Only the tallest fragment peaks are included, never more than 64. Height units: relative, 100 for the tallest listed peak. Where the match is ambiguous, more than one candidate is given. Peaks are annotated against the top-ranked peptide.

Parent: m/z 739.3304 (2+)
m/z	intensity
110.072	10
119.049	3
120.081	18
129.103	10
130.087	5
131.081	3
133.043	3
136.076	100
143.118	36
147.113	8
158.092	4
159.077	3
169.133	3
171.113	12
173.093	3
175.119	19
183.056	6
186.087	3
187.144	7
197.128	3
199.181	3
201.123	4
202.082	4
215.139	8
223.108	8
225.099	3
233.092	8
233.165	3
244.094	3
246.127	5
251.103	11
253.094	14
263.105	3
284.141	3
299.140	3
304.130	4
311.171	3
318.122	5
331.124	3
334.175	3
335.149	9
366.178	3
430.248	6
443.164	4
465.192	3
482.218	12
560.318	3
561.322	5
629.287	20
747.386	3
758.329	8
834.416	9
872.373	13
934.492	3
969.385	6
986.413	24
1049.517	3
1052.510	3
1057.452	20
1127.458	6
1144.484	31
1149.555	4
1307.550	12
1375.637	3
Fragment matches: 120.081 (imm F); 131.081 (internal-SA-CO); 133.043 (imm C(cam)); 136.076 (imm Y); 143.118 (a2); 158.092 (y1-NH3); 159.077 (internal-SA); 171.113 (b2); 175.119 (y1); 186.087 (internal-AN); 223.108 (internal-YS-CO); 233.092 (internal-YS-H2O); 244.094 (internal-NE); 251.103 (internal-YS); 318.122 (y2-NH3); 334.175 (b3); 335.149 (y2); 465.192 (y3-NH3); 482.218 (y3); 629.287 (y4); 758.329 (y5); 872.373 (y6); 969.385 (y7-NH3); 986.413 (y7); 1057.452 (y8); 1127.458 (y9-NH3); 1144.484 (y9); 1307.550 (y10)
Suggested sequence: GIYSANNEFFC(cam)R
Probability: 99%
Modifications: carbamidomethylation on C11; Chemical formula: C65H92N18O20S; Calculated monoisotopic mass: 1476.6456 Da; Backbone bonds with an ion: 10 of 11; Precursor neutral mass: 1476.646 Da; Residues the ladder does not order: G1-I2

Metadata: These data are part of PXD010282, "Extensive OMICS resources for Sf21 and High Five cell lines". Species listed for the study: Spodoptera frugiperda and Trichoplusia ni. The sample: strain: Sf21; material: cells; extract: tryptic peptides, high pH reversed-phase prefractionated; method: MaxQuant Andromeda peak list, HCD FTMS. Proteins were digested with trypsin. Processing: isotope clusters collapsed and converted to charge 1; other peaks left as measured.